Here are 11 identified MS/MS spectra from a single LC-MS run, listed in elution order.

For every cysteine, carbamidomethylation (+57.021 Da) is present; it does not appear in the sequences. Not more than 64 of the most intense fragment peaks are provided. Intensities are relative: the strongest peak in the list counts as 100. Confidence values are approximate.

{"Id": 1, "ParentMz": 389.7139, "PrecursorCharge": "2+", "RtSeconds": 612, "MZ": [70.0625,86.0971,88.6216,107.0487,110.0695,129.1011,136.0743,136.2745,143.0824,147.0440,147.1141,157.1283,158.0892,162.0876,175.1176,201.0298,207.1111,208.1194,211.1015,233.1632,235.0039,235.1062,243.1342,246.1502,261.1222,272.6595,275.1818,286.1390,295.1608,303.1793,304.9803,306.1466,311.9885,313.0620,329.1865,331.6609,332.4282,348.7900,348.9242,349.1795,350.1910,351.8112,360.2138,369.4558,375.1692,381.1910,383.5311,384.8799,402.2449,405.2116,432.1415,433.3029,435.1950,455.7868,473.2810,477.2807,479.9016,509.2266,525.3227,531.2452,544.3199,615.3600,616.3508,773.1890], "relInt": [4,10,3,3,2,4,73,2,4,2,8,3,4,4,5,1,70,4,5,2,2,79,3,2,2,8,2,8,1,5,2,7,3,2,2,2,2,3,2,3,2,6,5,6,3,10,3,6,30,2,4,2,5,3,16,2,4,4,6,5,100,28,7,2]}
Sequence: YAAAVQR (0.99)
PTMs: none | Bond coverage: 6 of 6 | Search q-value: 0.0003 | Protein: 21 kDa protein (L484_011998, W9RGV6)
Annotated peaks:
y5 544.3199
b2 235.1062
Imm-Y 136.0743
a2 207.1111
y3 402.2449
y6 615.3600
y4 473.2810
y5²⁺ 272.6595
b3 306.1466
y1 175.1176
y2 303.1793
internal AA 143.0824

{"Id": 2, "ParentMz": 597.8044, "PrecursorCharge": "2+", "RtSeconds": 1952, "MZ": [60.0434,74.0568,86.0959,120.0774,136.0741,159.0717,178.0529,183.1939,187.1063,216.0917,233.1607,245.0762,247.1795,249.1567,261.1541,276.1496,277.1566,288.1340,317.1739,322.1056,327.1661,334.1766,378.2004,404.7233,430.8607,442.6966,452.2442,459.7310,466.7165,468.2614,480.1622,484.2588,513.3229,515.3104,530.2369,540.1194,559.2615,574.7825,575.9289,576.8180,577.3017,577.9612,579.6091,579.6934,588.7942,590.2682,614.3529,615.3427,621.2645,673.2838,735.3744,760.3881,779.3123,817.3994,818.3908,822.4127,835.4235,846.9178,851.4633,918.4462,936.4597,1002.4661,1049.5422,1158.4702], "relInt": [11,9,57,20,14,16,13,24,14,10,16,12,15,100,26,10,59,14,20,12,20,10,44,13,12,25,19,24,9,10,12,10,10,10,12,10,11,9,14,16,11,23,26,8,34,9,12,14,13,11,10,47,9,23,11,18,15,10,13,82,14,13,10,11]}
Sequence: IYTGGIDNDVK (0.90)
PTMs: none | Bond coverage: 4 of 10 | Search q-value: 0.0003 | Protein: U5 small nuclear ribonucleoprotein 40 kDa protein (L484_000197, W9SFC3)
Annotated peaks:
a2 249.1567
y9 918.4462
b2 277.1566
Imm-L/I 86.0959
y7 760.3881
b3 378.2004
prec-H2O²⁺ 588.7942
y9²⁺ 459.7310
y8 817.3994
Imm-Y 136.0741
y5 590.2682

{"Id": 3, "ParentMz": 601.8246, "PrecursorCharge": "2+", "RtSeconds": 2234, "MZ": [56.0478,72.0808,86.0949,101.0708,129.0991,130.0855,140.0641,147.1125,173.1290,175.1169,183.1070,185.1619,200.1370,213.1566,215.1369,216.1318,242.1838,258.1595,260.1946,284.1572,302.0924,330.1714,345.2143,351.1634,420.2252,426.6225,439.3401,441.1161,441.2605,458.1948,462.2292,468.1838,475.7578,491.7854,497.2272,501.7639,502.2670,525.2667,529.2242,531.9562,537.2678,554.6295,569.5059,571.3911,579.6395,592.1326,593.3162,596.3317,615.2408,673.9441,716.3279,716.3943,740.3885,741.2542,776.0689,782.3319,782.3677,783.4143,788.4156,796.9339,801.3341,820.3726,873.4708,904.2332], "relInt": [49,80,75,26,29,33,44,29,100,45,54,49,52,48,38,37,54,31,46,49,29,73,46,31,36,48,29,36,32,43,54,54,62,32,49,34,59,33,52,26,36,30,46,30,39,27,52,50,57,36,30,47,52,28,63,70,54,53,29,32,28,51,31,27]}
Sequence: TVELKPDWSK (0.90)
PTMs: none | Bond coverage: 4 of 9 | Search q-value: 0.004 | Protein: Heat shock protein STI (L484_019004, W9R4M6)
Annotated peaks:
a2 173.1290
Imm-V 72.0808
Imm-L/I 86.0949
b3 330.1714
b7 783.4143
prec-NH3²⁺ 593.3162
y2-H2O 216.1318
y3 420.2252
y8²⁺ 501.7639
y1-NH3 130.0855
y7 873.4708
y1 147.1125

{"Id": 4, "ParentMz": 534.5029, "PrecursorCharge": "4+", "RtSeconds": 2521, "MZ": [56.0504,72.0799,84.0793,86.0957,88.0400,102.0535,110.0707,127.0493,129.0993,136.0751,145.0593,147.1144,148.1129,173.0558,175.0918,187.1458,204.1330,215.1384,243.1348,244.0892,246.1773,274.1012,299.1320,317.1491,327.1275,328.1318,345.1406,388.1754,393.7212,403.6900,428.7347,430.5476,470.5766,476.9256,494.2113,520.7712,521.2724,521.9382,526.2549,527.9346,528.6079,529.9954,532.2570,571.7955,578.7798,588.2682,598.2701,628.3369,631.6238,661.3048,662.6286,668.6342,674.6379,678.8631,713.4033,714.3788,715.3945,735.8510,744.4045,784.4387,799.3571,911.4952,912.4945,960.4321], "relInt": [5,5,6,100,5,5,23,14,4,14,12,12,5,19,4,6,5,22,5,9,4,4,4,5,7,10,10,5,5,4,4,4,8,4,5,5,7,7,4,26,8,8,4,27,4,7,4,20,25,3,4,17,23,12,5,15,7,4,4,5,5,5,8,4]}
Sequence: IETGHQDTVHGIAMDYYGK (0.90)
PTMs: none | Bond coverage: 6 of 18 | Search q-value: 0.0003 | Protein: Protein SEC13-like protein (L484_006848, W9R5V5)
Annotated peaks:
Imm-L/I 86.0957
y17³⁺ 631.6238
y18³⁺ 674.6379
Imm-H 110.0707
a2 215.1384
Imm-Y 136.0751
y1 147.1144
internal QDT 345.1406
prec-H2O⁴⁺ 529.9954
internal QDT-H2O 327.1275
b11²⁺ 588.2682
Imm-K-NH3 84.0793
y2 204.1330
Imm-V 72.0799
b2 243.1348
Imm-D 88.0400
Imm-E 102.0535
y14²⁺ 799.3571
y8 960.4321

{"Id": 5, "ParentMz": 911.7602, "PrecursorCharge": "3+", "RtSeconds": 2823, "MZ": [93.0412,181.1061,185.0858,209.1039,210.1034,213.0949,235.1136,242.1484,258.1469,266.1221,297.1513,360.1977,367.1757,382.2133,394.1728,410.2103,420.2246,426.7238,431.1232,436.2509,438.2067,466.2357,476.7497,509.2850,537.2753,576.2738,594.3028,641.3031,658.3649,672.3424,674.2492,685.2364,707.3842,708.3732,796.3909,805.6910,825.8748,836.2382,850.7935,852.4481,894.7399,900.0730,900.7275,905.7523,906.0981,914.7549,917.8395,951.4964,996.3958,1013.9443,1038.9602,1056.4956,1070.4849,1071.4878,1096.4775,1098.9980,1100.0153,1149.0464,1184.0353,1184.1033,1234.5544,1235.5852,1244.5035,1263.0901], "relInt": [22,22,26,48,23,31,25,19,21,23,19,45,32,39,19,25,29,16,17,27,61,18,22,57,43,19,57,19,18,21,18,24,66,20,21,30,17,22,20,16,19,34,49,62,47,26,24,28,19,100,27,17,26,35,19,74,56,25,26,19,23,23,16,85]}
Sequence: AHGTAVGLPTEDDMGNSEVGHNALGAGR (0.90)
PTMs: none | Bond coverage: 11 of 27 | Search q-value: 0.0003 | Protein: 2,3-bisphosphoglycerate-independent phosphoglycerate mutase (L484_022764, W9SCE4)
Annotated peaks:
y20²⁺ 1013.9443
y26²⁺ 1263.0901
y22²⁺ 1098.9980
b8 707.3842
prec-H2O³⁺ 905.7523
b5 438.2067
a6 509.2850
b7 594.3028
b2 209.1039
prec-NH3³⁺ 906.0981
y4 360.1977
b6 537.2753
b4 367.1757
y10 951.4964
y24²⁺ 1184.0353
y21²⁺ 1070.4849
a5 410.2103
y25²⁺ 1234.5544
b3 266.1221
a2 181.1061
internal ALG 242.1484
y7 658.3649
y9²⁺ 426.7238
y9 852.4481

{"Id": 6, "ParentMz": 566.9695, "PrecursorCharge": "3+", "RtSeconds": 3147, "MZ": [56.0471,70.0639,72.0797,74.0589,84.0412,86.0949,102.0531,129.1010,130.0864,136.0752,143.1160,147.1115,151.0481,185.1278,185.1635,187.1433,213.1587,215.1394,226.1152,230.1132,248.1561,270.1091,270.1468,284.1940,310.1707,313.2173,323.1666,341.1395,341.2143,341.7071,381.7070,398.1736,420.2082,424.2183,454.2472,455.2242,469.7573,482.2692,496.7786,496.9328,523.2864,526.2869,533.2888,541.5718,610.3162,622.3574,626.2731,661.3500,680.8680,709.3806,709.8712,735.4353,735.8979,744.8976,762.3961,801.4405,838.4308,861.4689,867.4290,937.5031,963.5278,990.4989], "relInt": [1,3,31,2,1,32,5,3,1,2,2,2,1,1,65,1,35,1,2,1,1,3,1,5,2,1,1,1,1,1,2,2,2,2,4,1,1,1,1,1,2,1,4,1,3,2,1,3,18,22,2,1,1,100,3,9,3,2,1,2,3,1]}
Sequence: LVGPNEVEVTQLDGTK (0.99)
PTMs: none | Bond coverage: 10 of 15 | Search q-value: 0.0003
Annotated peaks:
a2 185.1635
b2 213.1587
Imm-L/I 86.0949
Imm-V 72.0797
b7 709.3806
Imm-E 102.0531
y5 533.2888
y6 661.3500
y7 762.3961
y1-H2O 129.1010
b6 610.3162
Imm-P 70.0639
b8 838.4308
y4 420.2082
y8 861.4689
y1 147.1115
y7²⁺ 381.7070
y1²⁺ 74.0589
b9 937.5031
y9 990.4989
y2 248.1561
internal TQ 230.1132
y1-NH3 130.0864
Probably mixed in: VIAGPGDKPMIVVNYK (3+), giving b3 284.1940, b4 341.2143, y3 424.2183, y4 523.2864, y5 622.3574, y6 735.4353, y8 963.5278

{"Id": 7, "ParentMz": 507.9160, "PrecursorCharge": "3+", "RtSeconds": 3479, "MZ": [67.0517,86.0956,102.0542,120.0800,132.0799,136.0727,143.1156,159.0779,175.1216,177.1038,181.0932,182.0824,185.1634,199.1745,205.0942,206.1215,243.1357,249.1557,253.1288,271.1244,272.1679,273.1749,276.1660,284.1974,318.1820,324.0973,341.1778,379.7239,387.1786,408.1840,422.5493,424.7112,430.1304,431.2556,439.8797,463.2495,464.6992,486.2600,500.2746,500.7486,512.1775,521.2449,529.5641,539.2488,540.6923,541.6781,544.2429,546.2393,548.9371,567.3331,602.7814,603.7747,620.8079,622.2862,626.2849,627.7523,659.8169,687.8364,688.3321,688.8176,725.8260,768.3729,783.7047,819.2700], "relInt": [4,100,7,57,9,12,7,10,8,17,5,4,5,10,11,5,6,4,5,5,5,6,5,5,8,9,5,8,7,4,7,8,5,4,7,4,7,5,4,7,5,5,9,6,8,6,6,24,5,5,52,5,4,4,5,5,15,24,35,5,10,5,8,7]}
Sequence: FGILYCHMVEPR (0.99)
PTMs: only the fixed ones | Bond coverage: 8 of 11 | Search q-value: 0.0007
Annotated peaks:
Imm-L/I 86.0956
Imm-F 120.0800
y9²⁺ 602.7814
y11²⁺+i 688.3321
y8²⁺ 546.2393
y11²⁺ 687.8364
a2 177.1038
Imm-Y 136.0727
b2 205.0942
internal YC 324.0973
y1 175.1216
b3 318.1820
Imm-E 102.0542
internal GIL 284.1974
y2 272.1679
y6 768.3729
y4 500.2746

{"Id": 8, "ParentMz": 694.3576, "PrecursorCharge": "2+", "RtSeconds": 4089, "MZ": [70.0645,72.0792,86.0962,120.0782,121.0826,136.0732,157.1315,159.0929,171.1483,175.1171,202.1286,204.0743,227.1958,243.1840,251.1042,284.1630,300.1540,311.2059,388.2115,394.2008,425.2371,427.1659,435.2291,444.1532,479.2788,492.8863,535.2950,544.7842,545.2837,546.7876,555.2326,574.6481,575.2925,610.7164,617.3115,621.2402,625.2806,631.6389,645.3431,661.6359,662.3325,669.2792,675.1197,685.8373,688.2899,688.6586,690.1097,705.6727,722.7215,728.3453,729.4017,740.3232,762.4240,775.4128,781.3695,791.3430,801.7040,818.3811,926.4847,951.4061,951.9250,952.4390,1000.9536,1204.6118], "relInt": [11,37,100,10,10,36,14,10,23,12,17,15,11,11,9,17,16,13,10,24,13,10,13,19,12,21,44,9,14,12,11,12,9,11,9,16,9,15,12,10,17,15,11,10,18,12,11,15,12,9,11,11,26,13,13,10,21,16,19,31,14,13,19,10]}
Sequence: LADYYNIGGVFR (0.90)
PTMs: none | Bond coverage: 5 of 11 | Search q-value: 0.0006 | Protein: L-ascorbate oxidase-like protein (L484_011664, W9RQI7)
Annotated peaks:
Imm-L/I 86.0962
y5 535.2950
Imm-V 72.0792
Imm-Y 136.0732
y7 762.4240
b3 300.1540
a2 157.1315
y1 175.1171
b6 740.3232
prec-NH3²⁺ 685.8373
Imm-F 120.0782
y9²⁺ 544.7842

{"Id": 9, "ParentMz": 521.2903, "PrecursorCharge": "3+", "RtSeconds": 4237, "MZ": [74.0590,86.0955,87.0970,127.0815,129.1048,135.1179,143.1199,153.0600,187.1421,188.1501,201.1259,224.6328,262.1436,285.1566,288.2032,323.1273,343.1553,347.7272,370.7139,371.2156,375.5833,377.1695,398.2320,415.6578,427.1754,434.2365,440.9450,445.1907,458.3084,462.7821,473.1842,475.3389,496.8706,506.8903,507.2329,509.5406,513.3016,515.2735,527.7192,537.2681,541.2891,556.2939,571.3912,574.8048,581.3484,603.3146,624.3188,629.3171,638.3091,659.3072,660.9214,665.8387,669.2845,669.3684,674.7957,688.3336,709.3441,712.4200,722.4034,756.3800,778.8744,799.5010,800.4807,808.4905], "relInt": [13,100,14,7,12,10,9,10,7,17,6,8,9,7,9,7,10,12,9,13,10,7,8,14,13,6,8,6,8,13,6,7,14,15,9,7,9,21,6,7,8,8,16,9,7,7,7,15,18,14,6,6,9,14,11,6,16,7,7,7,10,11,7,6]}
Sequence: LGVQLQTIATDFQK (0.90)
PTMs: none | Bond coverage: 5 of 13 | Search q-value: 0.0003 | Protein: Proteasome subunit beta type-3-A (L484_013374, W9QYY7)
Annotated peaks:
Imm-L/I 86.0955
prec-H2O³⁺ 515.2735
y5 638.3091
y6 709.3441
y1²⁺ 74.0590
a2 143.1199
b4 398.2320
y4 537.2681
b7-H2O 722.4034

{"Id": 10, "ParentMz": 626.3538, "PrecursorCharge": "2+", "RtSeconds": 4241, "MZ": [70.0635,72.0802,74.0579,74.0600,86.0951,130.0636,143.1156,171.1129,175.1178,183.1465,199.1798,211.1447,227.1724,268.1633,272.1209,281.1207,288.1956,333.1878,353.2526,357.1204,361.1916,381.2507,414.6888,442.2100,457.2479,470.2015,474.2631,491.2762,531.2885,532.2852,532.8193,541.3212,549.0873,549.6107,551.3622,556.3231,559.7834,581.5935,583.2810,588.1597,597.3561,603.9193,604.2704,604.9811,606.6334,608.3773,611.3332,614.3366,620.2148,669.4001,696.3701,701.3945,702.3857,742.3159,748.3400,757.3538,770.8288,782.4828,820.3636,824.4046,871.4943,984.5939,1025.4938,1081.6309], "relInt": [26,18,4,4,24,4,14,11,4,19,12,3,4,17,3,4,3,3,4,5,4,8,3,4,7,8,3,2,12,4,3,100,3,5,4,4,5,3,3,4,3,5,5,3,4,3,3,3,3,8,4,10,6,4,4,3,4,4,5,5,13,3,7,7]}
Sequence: (pyro)-QGGMILIVPQGR (0.90)
PTMs: cyclisation to pyroglutamate on the N-terminus | Bond coverage: 6 of 11 | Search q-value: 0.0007 | Protein: DUF642 domain-containing protein (L484_021680, W9S6P4)
Annotated peaks:
Imm-P 70.0635
Imm-L/I 86.0951
Imm-V 72.0802
b5 470.2015
y6 669.4001
y4 457.2479
b4 357.1204
y7 782.4828
b7 696.3701
a5 442.2100
y1 175.1178
b6 583.2810

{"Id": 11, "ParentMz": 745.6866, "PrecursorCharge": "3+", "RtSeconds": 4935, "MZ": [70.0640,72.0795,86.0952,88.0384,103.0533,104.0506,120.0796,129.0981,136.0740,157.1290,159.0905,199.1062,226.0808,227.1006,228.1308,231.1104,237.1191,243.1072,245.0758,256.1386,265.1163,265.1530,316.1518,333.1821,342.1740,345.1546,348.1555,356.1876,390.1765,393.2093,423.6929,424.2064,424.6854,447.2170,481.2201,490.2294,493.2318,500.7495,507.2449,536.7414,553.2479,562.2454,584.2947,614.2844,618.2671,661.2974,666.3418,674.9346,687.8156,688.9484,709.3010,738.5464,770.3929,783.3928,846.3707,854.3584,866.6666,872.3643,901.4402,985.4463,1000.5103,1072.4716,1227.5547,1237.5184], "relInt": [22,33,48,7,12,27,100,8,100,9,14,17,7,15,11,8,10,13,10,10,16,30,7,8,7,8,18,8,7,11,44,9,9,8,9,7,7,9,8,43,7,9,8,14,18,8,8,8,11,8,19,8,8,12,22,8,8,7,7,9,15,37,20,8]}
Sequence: INNLEVSMVYPEPWCMPR (0.90)
PTMs: only the fixed ones | Bond coverage: 8 of 17 | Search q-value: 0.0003 | Protein: monodehydroascorbate reductase (NADH) (L484_013778, W9QI51)
Annotated peaks:
Imm-Y 136.0740
Imm-L/I 86.0952
y6²⁺ 423.6929
y8²⁺ 536.7414
y8 1072.4716
Imm-V 72.0795
Imm-M 104.0506
y6 846.3707
Imm-P 70.0640
y9²⁺ 618.2671
internal PE-CO 199.1062
b9 1000.5103
internal PE 227.1006
Imm-W 159.0905
b2 228.1308
b7 770.3929
b5 584.2947
b6-NH3 666.3418
b3 342.1740
b8 901.4402

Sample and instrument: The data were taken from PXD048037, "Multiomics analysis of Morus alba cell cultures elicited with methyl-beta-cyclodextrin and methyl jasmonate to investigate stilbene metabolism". This one is from Morus alba. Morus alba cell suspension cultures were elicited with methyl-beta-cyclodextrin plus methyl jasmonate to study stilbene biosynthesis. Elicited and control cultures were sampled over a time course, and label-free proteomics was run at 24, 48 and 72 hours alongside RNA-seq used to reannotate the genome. The sample: material: suspension culture cells; extract: total protein, phenol extraction, tryptic digest. Cleavage enzyme: trypsin. Fragmentation by CID; spectra measured on 6550 iFunnel Q-TOF LC/MS.